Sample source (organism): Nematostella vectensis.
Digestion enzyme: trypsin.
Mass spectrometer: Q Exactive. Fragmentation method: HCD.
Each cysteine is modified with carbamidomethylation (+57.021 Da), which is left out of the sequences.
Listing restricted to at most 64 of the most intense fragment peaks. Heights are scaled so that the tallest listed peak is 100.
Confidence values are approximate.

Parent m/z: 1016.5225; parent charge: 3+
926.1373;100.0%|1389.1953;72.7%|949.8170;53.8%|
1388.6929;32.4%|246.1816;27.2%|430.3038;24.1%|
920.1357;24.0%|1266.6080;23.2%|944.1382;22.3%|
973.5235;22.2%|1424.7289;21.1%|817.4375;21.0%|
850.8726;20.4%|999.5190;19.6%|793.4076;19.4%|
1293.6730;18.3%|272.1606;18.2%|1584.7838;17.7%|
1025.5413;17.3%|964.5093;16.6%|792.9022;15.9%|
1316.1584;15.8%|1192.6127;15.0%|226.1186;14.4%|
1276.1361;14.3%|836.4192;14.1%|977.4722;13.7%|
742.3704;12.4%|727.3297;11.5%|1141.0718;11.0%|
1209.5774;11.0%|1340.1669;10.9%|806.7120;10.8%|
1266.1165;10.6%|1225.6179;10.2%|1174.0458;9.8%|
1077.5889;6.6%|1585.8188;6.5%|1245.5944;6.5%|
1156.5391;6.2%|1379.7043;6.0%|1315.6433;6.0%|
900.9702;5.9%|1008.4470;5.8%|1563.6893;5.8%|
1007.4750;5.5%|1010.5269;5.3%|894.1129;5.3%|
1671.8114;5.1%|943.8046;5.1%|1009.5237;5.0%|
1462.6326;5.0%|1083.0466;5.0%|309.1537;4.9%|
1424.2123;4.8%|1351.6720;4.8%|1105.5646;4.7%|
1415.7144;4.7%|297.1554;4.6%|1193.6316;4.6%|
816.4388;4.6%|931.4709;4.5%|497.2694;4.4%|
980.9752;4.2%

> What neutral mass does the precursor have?
3046.546 Da, calculated as (m/z − 1.00728) × 3.

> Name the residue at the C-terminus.
It is lysine (K).

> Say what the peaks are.
246.1816: y(2), 430.3038: y(4), 817.4375: y(8), 964.5093: y(9), 1077.5889: y(10), 1192.6127: y(11), 1293.6730: y(12), 1584.7838: y(15), 792.9022: y(15)^2+, 1671.8114: y(16), 836.4192: y(16)^2+, 1025.5413: y(19)^2+, 1083.0466: y(20)^2+, 1225.6179: y(23)^2+, 1276.1361: y(24)^2+, 1340.1669: y(26)^2+, 1388.6929: y(27)^2+, 926.1373: y(27)^3+, 1424.2123: y(28)^2+, 949.8170: y(28)^3+, 272.1606: b(3), 497.2694: b(6), 1379.7043: y(27)-H2O^2+, 1415.7144: y(28)-NH3^2+, 977.4722: b(20)-NH3^2+, 1010.5269: parent-H2O^3+, 226.1186: APG internal, 297.1554: APGA internal, 793.4076: y(15)^2+ M+1, 1389.1953: y(27)^2+ M+1

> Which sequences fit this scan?
TVAPGATGLDDHLKSPGHTDLFGQSDAIVK
Certainty: 99%
Close rivals: none found